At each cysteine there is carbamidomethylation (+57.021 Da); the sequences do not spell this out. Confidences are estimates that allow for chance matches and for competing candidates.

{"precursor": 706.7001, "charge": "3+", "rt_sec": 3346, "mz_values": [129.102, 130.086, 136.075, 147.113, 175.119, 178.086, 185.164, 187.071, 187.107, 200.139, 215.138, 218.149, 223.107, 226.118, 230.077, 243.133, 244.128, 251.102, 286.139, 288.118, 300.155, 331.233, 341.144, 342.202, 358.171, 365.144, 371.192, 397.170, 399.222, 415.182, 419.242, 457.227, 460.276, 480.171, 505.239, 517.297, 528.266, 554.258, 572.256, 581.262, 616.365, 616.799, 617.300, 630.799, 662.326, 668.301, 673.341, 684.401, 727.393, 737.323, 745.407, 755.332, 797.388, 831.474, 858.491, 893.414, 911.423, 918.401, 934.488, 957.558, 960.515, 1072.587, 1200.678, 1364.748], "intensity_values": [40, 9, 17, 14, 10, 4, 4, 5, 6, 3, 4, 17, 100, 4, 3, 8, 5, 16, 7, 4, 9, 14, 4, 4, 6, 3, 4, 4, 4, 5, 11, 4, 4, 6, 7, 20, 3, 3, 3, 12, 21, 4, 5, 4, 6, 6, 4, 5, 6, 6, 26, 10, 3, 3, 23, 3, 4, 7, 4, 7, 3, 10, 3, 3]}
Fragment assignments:
| m/z | ion |
|---|---|
| 129.102 | y1-18 |
| 130.086 | y1-17 |
| 136.075 | immonium Y |
| 147.113 | y1 |
| 187.071 | GE internal |
| 200.139 | y2-18 |
| 215.138 | LE-28 internal |
| 218.149 | y2 |
| 223.107 | a2 |
| 230.077 | ND internal |
| 243.133 | LE internal |
| 244.128 | DK internal |
| 251.102 | b2 |
| 286.139 | EVG internal |
| 300.155 | GEL internal |
| 331.233 | y3 |
| 342.202 | VLE internal |
| 358.171 | NDK internal |
| 365.144 | b3 |
| 371.192 | GELA internal |
| 399.222 | LEVG internal |
| 415.182 | EVGE internal |
| 457.227 | DVLE internal |
| 460.276 | y4 |
| 480.171 | b4 |
| 505.239 | NDKF internal |
| 517.297 | y5 |
| 554.258 | DKFY internal |
| 572.256 | b9-18^2 |
| 581.262 | b9^2 |
| 616.365 | y6 |
| 630.799 | b10^2 |
| 727.393 | y7-18 |
| 737.323 | b6-18 |
| 745.407 | y7 |
| 755.332 | b6 |
| 858.491 | y8 |
| 918.401 | b7 |
| 934.488 | y16^2 |
| 957.558 | y9 |
| 1072.587 | y10 |
| 1200.678 | y11 |
Top hit: SYNDKFYKDVLEVGELAK 99%
Elemental formula: C97H148N22O31 | Protein: N-alpha-acetyltransferase 50 (NAA50, Q9GZZ1) | Residues: 30-47 | Taxon: Homo sapiens | Precursor neutral mass: 2117.078 Da

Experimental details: The sample derives from Homo sapiens. Experimental condition: clinical group: histologically normal; time: fetal; material: liver; extract: basic reversed-phase peptide fractionation; method: basic reversed-phase fractionation, LTQ Orbitrap Elite; fraction: 15. Ions fragmented via HCD.